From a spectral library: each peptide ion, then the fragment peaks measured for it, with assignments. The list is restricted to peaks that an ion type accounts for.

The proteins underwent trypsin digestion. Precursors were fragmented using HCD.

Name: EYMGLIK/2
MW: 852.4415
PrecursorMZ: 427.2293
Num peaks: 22
101.107 65 imm K
102.055 157 a1
104.053 999 imm M
129.102 574 y1-18
130.086 398 y1-17
136.076 951 imm Y
143.118 90 GL-28 internal
147.113 750 y1
171.113 44 GL internal
189.070 74 MG internal
242.187 90 y2-18
260.197 692 y2
265.119 302 a2
275.105 49 b2-18
281.177 47 y5(2+)
302.154 248 MGL internal
373.286 56 y3
406.144 167 b3-18
430.303 796 y4
463.168 141 b4-18
561.346 475 y5
724.415 41 y6
Est. probability: 99%

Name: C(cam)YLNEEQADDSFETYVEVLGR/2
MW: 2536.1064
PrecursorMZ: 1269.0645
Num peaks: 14
175.119 469 y1
232.140 999 y2
329.150 386 EQA internal
345.224 690 y3
444.297 511 y4
573.327 390 y5
663.245 956 b5-17
672.411 529 y6
936.519 588 y8
1299.680 531 y11
1414.668 369 y12
1529.730 755 y13
1600.756 851 y14
1728.828 393 y15
Est. probability: 99%

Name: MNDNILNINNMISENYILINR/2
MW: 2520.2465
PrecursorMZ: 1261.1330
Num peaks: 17
175.120 168 y1
289.161 250 y2
458.134 153 b4-17
475.163 164 b4
515.332 421 y4
560.253 177 a5
588.244 172 b5
684.313 140 b6-17
905.519 223 y7
1121.601 557 y9
1234.687 245 y10
1365.719 148 y11
1479.772 298 y12
1593.821 999 y13
1706.894 242 y14
1820.929 528 y15
1934.027 542 y16
Est. probability: 99%

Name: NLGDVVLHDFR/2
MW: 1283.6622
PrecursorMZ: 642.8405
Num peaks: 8
175.119 313 y1
200.140 980 a2
228.136 528 b2
322.186 603 y2
687.363 345 y5
786.434 305 y6
1000.513 251 y8
1057.550 999 y9
Est. probability: 99%